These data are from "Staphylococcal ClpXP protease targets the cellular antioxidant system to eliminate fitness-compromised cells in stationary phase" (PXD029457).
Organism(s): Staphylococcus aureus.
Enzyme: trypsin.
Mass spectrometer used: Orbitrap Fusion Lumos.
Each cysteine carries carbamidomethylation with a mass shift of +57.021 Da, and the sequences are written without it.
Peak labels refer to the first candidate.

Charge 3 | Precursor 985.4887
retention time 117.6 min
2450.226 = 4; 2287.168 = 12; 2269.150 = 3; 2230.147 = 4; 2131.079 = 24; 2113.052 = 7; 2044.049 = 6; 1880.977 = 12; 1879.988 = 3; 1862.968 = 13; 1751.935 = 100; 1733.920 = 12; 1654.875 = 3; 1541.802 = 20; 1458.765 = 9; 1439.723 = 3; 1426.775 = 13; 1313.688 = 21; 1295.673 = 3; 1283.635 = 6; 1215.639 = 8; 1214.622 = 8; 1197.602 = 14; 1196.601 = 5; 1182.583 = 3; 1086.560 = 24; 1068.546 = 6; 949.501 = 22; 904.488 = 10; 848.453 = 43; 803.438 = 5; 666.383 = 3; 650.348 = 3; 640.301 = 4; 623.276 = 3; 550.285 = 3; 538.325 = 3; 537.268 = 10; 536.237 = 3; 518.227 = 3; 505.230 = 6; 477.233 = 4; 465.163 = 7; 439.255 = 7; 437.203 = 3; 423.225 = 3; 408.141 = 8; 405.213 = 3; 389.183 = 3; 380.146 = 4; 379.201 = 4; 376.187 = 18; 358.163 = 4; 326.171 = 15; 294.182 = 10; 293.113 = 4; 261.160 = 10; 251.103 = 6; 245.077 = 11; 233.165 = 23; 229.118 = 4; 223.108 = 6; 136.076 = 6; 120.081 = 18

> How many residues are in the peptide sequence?
Residues: 25.

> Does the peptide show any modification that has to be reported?
No, none to report.

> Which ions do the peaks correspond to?
120.081 [imm(F)], 136.076 [imm(Y)], 223.108 [internal-SY-CO], 229.118 [internal-LD], 233.165 [a2], 245.077 [internal-DE], 251.103 [internal-SY], 261.160 [b2], 293.113 [internal-EY], 294.182 [y2], 326.171 [internal-PID], 358.163 [internal-LDE], 376.187 [b3], 380.146 [internal-SYE], 405.213 [y3-H2O], 408.141 [internal-DEY], 423.225 [y3], 439.255 [internal-PIDI], 465.163 [internal-DEYG], 477.233 [a4], 505.230 [b4], 537.268 [y4], 538.325 [internal-PIDIV], 650.348 [y5], 666.383 [internal-PIDIVQ], 848.453 [y7], 949.501 [y8], 1068.546 [y9-H2O], 1086.560 [y9], 1196.601 [y10-H2O], 1197.602 [y10-NH3], 1214.622 [y10], 1295.673 [y11-H2O], 1313.688 [y11], 1426.775 [y12], 1541.802 [y13], 1654.875 [y14], 1733.920 [y15-H2O], 1751.935 [y15], 1862.968 [y16-H2O], 1880.977 [y16], 2044.049 [y17], 2113.052 [y18-H2O], 2131.079 [y18], 2230.147 [y19], 2269.150 [y20-H2O], 2287.168 [y20], 2450.226 [y21]

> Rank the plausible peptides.
FLDEYGVSYEPIDIVQHTPTINEFK, confident

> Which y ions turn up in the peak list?
y2, y3, y4, y5, y7, y8, y9, y10, y11, y12, y13, y14, y15, y16, y17, y18, y19, y20 and y21.

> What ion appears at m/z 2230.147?
That's y19 at m/z 2230.147, in other words the last 19 residues (VSYEPIDIVQHTPTINEFK), charge 1+.

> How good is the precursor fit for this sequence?
The deviation from the calculated m/z of 985.4868 is +1.9 ppm.

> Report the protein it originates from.
Arsenate reductase (spxA_2, A0A0D1GJW4), residues 19 to 43; the same sequence is also encoded elsewhere (other genes: 2).